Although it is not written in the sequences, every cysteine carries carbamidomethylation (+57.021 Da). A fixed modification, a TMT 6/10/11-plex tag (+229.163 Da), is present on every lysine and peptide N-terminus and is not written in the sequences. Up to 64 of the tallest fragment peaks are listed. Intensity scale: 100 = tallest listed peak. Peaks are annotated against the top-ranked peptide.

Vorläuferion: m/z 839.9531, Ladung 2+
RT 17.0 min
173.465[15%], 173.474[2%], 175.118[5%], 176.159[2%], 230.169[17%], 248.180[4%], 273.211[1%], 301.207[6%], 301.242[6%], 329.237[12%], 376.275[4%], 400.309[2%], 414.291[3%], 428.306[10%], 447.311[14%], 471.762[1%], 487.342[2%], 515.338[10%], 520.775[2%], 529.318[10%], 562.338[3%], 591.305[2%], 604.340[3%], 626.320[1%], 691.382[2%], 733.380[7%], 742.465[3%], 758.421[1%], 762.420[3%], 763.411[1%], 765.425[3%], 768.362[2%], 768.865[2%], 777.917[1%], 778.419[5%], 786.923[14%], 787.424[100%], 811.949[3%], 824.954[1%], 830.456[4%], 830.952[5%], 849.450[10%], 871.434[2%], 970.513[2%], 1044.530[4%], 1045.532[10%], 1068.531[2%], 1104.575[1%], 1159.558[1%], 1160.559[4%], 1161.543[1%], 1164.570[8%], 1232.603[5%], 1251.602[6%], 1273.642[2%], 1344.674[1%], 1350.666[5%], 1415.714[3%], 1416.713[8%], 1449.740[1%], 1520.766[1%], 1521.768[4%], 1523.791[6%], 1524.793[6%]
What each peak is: [(376.275, "y1 +K"), (447.311, "y2 +A"), (562.338, "y3 +D"), (691.382, "y4 +E"), (762.420, "y5 +A"), (849.450, "y6 +S"), (1164.570, "y8 +PW[Dioxidation]"), (1251.602, "y9 +S"), (1350.666, "y10 +V"), (329.237, "b1 +V"), (428.306, "b2 +V"), (515.338, "b3 +S"), (830.456, "b5 +PW[Dioxidation]"), (1232.603, "b9"), (970.513, "b7-H2O"), (301.242, "a1"), (400.309, "a2"), (487.342, "a3"), (830.952, "precursor-H2O²⁺"), (230.169, "intact tag")]
Possible sequences:
1) VVSPW[Dioxidation]SAEDAK [90%]
Mods: dioxidation on W5 | Chemical formula: C69[13C]8H121N15[15N]2O24 | Calculated mass: 1677.8979 Da | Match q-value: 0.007 | Observed mass: 1677.892 Da | Order taken from the database: P4-W5

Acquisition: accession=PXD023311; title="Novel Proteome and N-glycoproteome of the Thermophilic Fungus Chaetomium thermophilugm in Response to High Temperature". The sample under study is from Thermochaetoides thermophila. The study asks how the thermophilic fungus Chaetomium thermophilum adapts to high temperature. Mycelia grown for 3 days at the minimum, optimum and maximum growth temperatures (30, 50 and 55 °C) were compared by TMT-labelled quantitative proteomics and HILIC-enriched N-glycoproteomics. Recorded for this sample: strain: CGMCC 3.17990; material: mycelium; medium: CCM medium; time: 3 days growth; temperature: 30, 50 and 55 °C mixed in one TMT set; fraction: 12. The digest was prepared with trypsin. Fragmentation: HCD; instrument: Q Exactive Plus.